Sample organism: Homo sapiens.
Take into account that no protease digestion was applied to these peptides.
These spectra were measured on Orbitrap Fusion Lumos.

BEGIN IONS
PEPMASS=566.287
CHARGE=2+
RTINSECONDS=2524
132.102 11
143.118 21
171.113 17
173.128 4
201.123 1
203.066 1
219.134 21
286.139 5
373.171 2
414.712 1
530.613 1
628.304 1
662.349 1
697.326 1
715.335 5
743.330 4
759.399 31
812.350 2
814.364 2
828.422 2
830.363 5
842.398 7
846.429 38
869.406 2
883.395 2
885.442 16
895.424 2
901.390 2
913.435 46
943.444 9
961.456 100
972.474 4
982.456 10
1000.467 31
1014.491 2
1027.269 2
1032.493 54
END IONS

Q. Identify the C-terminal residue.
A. That is leucine or isoleucine (L/I).

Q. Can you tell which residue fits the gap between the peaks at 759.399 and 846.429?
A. The residue matching the gap of 87.030 is serine (S), residue mass 87.032.

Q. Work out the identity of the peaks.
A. y1 (132.102), y2 (219.134), y6 (662.349), y7 (759.399), y8 (846.429), y9 (961.456), y10 (1032.493), b2 (171.113), b3 (286.139), b4 (373.171), b8 (842.398), b9 (913.435), b10 (1000.467), y2-18 (201.123), y8-18 (828.422), y8-18^2 (414.712), y9-18 (943.444), y10-18 (1014.491), b9-18 (895.424), b10-18 (982.456), a2 (143.118), a9 (885.442), a10 (972.474), internal DS (203.066), internal PRDTAS (628.304)

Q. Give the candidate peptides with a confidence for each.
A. VADSPRDTASL
Match confidence: secure
Lower-ranked matches: none

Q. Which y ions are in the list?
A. y1, y2, y6, y7, y8, y9 and y10.

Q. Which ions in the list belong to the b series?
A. b2, b3, b4, b8, b9 and b10.